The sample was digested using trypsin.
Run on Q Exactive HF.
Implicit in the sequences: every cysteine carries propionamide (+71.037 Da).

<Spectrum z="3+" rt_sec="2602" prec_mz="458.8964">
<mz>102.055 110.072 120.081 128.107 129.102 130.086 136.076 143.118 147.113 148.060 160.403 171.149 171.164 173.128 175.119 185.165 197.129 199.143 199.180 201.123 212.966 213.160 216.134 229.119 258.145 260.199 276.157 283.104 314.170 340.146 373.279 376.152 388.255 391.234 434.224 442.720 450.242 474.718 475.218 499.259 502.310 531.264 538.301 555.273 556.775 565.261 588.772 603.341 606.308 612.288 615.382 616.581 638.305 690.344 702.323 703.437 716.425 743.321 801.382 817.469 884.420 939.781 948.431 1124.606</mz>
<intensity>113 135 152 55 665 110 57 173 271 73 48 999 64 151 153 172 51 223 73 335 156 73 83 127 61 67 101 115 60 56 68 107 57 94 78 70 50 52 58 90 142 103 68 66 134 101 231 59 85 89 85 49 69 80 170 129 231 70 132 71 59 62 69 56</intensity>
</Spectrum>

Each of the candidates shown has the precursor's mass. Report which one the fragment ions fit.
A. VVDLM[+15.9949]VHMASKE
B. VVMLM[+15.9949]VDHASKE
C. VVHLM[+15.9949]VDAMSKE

Which one? A, VVDLM[+15.9949]VHMASKE. b and y ions matched: 13 for A, 6 for B and 6 for C.

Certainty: 0.99
Ions assigned: {"171.149": "a2", "588.772": "y10²⁺", "199.143": "b2", "702.323": "y6", "110.072": "H immonium", "556.775": "y10-CH4SO²⁺", "801.382": "y7", "102.055": "E immonium", "376.152": "DLM[+15.9949] internal", "531.264": "y9²⁺", "276.157": "y2", "565.261": "y5", "499.259": "y9-CH4SO²⁺", "606.308": "y11-CH4SO²⁺", "434.224": "y4", "148.060": "y1", "442.720": "y8-CH4SO²⁺", "948.431": "y8", "638.305": "y11²⁺", "258.145": "y2-H2O", "314.170": "b3", "475.218": "VDLM[+15.9949] internal", "340.146": "HMA internal", "474.718": "y8²⁺"}